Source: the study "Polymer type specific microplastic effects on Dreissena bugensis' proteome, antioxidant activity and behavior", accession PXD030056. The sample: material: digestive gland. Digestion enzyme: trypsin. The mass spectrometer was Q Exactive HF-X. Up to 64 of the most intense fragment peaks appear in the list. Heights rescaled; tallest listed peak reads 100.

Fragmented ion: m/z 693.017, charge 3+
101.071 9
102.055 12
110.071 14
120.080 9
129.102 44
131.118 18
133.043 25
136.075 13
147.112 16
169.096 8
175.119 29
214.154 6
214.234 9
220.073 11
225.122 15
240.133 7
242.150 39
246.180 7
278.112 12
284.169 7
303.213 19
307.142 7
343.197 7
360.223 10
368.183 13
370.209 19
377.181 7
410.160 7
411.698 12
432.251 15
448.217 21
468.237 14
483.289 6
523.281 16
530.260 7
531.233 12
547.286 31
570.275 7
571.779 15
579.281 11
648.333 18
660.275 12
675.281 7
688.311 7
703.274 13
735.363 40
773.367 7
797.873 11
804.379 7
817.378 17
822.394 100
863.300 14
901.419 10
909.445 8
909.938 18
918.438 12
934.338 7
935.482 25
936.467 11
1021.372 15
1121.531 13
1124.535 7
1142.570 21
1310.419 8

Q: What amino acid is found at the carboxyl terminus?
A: R (arginine).

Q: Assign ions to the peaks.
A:
| m/z | ion |
|---|---|
| 175.119 | y1 |
| 303.213 | y2 |
| 432.251 | y3 |
| 547.286 | y4 |
| 648.333 | y5 |
| 735.363 | y6 |
| 368.183 | y6²⁺ |
| 822.394 | y7 |
| 411.698 | y7²⁺ |
| 935.482 | y8 |
| 468.237 | y8²⁺ |
| 1121.531 | y10 |
| 797.873 | y14²⁺ |
| 918.438 | y16²⁺ |
| 242.150 | b2 |
| 370.209 | b3 |
| 483.289 | b4 |
| 1142.570 | b10 |
| 571.779 | b10²⁺ |
| 530.260 | y4-NH3 |
| 804.379 | y7-H2O |
| 909.445 | y16-H2O²⁺ |
| 909.938 | y16-NH3²⁺ |
| 225.122 | b2-NH3 |
| 214.154 | a2 |
| 101.071 | imm Q |
| 102.055 | imm E |

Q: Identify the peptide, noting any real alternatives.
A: LQQLKDETGELSSTDEKR - very high, 99%

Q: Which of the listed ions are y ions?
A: y1, y2, y3, y4, y5, y6, y7, y8, y10, y14 and y16.

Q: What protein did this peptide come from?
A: Upf1 domain-containing protein (DPMN_112561, A0A9D4KFW3, Dreissena polymorpha), residues 558 to 575.